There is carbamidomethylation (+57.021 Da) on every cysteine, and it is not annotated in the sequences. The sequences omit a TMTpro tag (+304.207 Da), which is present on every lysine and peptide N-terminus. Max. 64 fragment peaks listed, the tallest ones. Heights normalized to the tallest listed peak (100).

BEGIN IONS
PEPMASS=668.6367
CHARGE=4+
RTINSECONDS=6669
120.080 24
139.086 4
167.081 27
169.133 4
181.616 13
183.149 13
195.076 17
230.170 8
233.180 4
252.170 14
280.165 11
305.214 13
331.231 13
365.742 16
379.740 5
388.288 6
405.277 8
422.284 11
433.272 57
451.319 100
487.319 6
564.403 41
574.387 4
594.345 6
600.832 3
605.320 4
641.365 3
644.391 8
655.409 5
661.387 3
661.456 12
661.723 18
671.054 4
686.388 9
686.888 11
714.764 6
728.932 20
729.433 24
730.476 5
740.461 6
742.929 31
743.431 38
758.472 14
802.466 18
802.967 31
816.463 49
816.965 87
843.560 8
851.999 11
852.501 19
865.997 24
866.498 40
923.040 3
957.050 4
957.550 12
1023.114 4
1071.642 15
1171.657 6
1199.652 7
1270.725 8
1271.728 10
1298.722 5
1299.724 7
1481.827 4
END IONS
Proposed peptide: QPPYQLRPSLFVLS[Phospho]PIK, secure, 99%
Mods: phosphorylation on S14
Formula: C111[13C]14H202N25[15N]4O32P
Calculated monoisotopic mass: 2670.5159 Da
Precursor mass error: +0.7 ppm
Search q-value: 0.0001
Neutral mass: 2670.518 Da
Order not shown by the fragments: P2-R7, P8-S9, L13-S14
Peak labels: 451.319 = y1, 564.403 = y2, 661.456 = y3, 331.231 = y3²⁺, 433.272 = b1, 594.345 = b7²⁺, 686.388 = b9²⁺, 742.929 = b10²⁺, 816.463 = b11²⁺, 865.997 = b12²⁺, 730.476 = y4-H3PO4, 365.742 = y4-H3PO4²⁺, 843.560 = y5-H3PO4, 422.284 = y5-H3PO4²⁺, 957.050 = b14-H3PO4²⁺, 405.277 = a1, 120.080 = imm(F), 305.214 = whole tag, 686.888 = b9²⁺+i, 743.431 = b10²⁺+i, 816.965 = b11²⁺+i, 866.498 = b12²⁺+i

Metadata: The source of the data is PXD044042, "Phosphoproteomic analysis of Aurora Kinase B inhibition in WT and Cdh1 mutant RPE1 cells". Species: Homo sapiens. The sample: strain: RPE1; material: cells; tmt mix: wild type and Cdh1 mutant, barasertib and untreated. Protein digestion was performed with trypsin. The fragmentation method was HCD, and the measurements were made on Orbitrap Eclipse.